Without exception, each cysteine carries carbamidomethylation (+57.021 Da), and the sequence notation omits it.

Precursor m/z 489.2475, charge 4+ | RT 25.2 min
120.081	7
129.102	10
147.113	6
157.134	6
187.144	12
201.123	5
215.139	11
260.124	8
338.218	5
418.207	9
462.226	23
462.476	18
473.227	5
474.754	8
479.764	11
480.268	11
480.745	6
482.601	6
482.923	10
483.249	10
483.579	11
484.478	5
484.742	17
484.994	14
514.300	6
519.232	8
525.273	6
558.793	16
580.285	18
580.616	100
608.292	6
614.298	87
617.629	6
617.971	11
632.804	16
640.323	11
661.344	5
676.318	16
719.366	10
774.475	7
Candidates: {"ITWRSCTTLTSKPCSR": "high"}
Modifications: only the fixed ones
Molecular formula: C81H136N26O26S2
Theoretical neutral mass: 1952.9561 Da
Mass error: +2.5 ppm
Matched intensity: 50%
Backbone bonds with an ion: 6 of 15
Neutral mass: 1952.961 Da
Residues the ladder does not order: W3-T7, T10-K12, P13-R16
Annotation: 187.144 -> a2 | 215.139 -> b2 | 260.124 -> y4++ | 418.207 -> y7++ | 474.754 -> y8++ | 484.742 -> precursor-H2O++++ | 484.994 -> precursor-NH3++++ | 519.232 -> y4 | 525.273 -> y9++ | 580.616 -> y14+++ | 614.298 -> y15+++

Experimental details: Conditions of this sample: run type: standard. Fragmented by HCD. Source: synthetic peptides.